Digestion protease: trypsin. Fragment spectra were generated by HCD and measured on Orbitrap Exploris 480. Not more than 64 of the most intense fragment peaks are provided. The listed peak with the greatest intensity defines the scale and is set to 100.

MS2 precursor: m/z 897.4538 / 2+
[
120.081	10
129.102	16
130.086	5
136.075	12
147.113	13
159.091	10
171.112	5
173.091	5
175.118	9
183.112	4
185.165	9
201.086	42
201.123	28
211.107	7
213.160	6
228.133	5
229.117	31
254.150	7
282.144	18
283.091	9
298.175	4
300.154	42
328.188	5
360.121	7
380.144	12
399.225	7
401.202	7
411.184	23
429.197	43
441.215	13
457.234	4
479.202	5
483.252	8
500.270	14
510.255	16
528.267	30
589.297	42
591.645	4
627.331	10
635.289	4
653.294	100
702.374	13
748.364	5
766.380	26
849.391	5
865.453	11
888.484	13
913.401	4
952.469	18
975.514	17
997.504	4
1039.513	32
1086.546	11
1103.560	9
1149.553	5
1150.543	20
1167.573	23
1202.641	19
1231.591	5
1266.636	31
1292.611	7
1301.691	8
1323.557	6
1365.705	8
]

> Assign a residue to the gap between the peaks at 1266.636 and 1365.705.
The step is 99.069; valine (V) has residue mass 99.068 and matches it.

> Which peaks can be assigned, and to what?
m/z 147.113: y1
m/z 441.215: y3
m/z 653.294: y5
m/z 766.380: y6
m/z 865.453: y7
m/z 952.469: y8
m/z 1039.513: y9
m/z 1167.573: y10
m/z 1266.636: y11
m/z 1365.705: y12
m/z 229.117: b2
m/z 300.154: b3
m/z 429.197: b4
m/z 528.267: b5
m/z 627.331: b6
m/z 129.102: y1-H2O
m/z 130.086: y1-NH3
m/z 589.297: y5-CH4SO
m/z 635.289: y5-H2O
m/z 748.364: y6-H2O
m/z 888.484: y8-CH4SO
m/z 975.514: y9-CH4SO
m/z 1149.553: y10-H2O
m/z 1150.543: y10-NH3
m/z 1202.641: y11-CH4SO
m/z 211.107: b2-H2O
m/z 282.144: b3-H2O
m/z 411.184: b4-H2O
m/z 510.255: b5-H2O
m/z 201.123: a2
m/z 401.202: a4
m/z 500.270: a5
m/z 171.112: internal-VA
m/z 173.091: internal-AE-CO
m/z 185.165: internal-VL-CO
m/z 201.086: internal-AE
m/z 213.160: internal-VL
m/z 228.133: internal-VQ
m/z 328.188: internal-EVV
m/z 360.121: internal-PDM[+15.9949]
m/z 399.225: internal-VAEV
m/z 120.081: imm. F

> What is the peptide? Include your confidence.
EVAEVVQSSVLPDM[+15.9949]FK
Est. probability: 99%

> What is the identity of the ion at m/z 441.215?
It is y3 at m/z 441.215: the last 3 residues (MFK), charge 1+.

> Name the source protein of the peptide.
Aconitate hydratase 1 (ACO1, Q42560), residues 599 to 614.